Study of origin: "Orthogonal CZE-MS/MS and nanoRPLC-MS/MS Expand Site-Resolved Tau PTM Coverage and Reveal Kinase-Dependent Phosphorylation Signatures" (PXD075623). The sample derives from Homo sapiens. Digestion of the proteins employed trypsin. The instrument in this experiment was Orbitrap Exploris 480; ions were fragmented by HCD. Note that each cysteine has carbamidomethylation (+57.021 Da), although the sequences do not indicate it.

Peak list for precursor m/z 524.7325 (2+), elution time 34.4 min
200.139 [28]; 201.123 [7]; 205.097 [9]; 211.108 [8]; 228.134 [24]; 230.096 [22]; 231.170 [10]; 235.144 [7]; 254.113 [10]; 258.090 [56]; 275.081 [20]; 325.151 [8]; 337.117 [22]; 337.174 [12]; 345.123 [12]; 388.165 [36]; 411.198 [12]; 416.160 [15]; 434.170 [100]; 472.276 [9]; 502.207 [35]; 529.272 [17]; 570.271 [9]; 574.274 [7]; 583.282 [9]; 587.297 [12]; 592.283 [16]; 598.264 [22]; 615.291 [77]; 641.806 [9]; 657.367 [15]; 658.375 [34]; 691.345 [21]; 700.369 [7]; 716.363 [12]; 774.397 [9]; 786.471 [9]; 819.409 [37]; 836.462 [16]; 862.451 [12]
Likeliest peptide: NLCNIPCSA - 0.99
Formula: C41H69N13O15S2; Theoretical neutral mass: 1047.4478 Da; Mass error: +2.6 ppm; Share of listed intensity explained: 60%; Cleavages seen: 5 of 8; Organism: Gallus gallus; Cleavage: one end was not made by the enzyme; Residues the ladder does not order: N1-L2, C7-A9
Ion assignments: a2 200.139, b2-NH3 211.108, b2 228.134, int PC-CO 230.096, int PC 258.090, int CN 275.081, y3 337.117, int PCS 345.123, b3 388.165, y4-H2O 416.160, y4 434.170, b4 502.207, a5 587.297, b5-NH3 598.264, b5 615.291